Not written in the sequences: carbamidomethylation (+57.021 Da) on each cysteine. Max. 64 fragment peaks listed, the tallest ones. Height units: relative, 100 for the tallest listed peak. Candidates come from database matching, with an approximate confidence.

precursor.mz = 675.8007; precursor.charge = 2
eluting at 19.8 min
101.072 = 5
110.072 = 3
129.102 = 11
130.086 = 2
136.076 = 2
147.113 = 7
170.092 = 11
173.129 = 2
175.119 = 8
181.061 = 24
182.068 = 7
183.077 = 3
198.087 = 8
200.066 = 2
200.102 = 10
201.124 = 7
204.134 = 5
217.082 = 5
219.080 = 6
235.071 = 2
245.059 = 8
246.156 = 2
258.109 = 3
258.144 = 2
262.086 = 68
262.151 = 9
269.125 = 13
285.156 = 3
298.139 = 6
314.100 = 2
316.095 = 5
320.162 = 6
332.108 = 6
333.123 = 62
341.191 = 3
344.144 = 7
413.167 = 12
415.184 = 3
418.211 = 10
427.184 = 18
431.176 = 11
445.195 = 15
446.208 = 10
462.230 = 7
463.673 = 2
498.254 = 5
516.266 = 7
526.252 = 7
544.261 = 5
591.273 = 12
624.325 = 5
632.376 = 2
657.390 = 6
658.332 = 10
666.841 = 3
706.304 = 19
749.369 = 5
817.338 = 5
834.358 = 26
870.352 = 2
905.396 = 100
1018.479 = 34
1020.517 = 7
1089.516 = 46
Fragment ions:
175.119 → y1
262.151 → y2
462.230 → y4
591.273 → y5
706.304 → y6
834.358 → y7
905.396 → y8
1018.479 → y9
1089.516 → y10
262.086 → b2
333.123 → b3
446.208 → b4
817.338 → y7-NH3
198.087 → b2-CH4SO
245.059 → b2-NH3
269.125 → b3-CH4SO
316.095 → b3-NH3
418.211 → a4
200.102 → internal-AQ
217.082 → internal-ES
219.080 → internal-M[Oxidation]A
101.072 → immonium Q
Peptide candidates:
#1 NM[Oxidation]AIAQDEAESR (99%)
PTMs: oxidation on M2; Calculated mass: 1349.5881 Da; Mass error: -1.0 ppm; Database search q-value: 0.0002; Precursor neutral mass: 1349.587 Da; Order taken from the database: N1-M2, A9-E10

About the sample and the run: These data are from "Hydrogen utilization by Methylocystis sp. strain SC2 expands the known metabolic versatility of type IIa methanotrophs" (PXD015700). The sample analysed here came from Methylocystis hydrogenophila. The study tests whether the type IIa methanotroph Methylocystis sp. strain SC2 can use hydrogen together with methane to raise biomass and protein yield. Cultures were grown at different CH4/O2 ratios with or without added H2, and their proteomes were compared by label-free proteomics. The sample: strain: SC2; material: cells. The digesting enzyme was trypsin. Instrument = Q Exactive.